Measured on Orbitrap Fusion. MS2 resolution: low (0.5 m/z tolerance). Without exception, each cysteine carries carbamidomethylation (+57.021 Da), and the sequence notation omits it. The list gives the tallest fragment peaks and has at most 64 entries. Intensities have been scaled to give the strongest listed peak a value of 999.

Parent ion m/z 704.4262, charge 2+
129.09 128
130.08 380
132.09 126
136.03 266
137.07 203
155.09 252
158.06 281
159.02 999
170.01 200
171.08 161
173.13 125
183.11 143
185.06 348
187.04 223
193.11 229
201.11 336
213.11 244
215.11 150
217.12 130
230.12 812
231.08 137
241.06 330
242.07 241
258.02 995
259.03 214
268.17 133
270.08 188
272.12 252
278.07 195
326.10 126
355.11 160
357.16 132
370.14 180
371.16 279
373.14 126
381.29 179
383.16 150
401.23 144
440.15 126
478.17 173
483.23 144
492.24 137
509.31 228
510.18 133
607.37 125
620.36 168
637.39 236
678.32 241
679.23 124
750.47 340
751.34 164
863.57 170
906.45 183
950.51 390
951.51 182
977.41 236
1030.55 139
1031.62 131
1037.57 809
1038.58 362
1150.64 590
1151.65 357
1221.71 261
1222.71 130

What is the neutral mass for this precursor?
Applying (m/z − 1.00728) × 2 yields 1406.838 Da.

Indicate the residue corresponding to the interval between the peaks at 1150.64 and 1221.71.
Gap 71.07: alanine (A), residue mass 71.04.

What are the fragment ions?
m/z 258.02: b2
m/z 230.12: a2
m/z 1037.57: y9
m/z 1150.64: y10
m/z 950.51: y8
m/z 1038.58: y9 M+1
m/z 1151.65: y10 M+1
m/z 750.47: y6
m/z 371.16: b3
m/z 1221.71: y11
m/z 155.09: y1
m/z 637.39: y5
m/z 509.31: y4
m/z 951.51: y8 M+1
m/z 381.29: y3
m/z 863.57: y7
m/z 620.36: y5-NH3
m/z 751.34: y6 M+1
m/z 492.24: y4-NH3
m/z 268.17: y2
m/z 1222.71: y11 M+1
m/z 440.15: b4-H2O

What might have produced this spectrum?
{"WALSSLLQQLLK(+8.01)": "99%"}

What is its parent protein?
E3 ubiquitin-protein ligase LRSAM1 (LRSAM1, Q6UWE0), residues 509 to 520.

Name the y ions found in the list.
y1, y2, y3, y4, y5, y6, y7, y8, y9, y10 and y11.

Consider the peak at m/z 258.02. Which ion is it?
mz=258.02; ion=b2; description=the first 2 residues (WA), charge 1+

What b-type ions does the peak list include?
b2 and b3.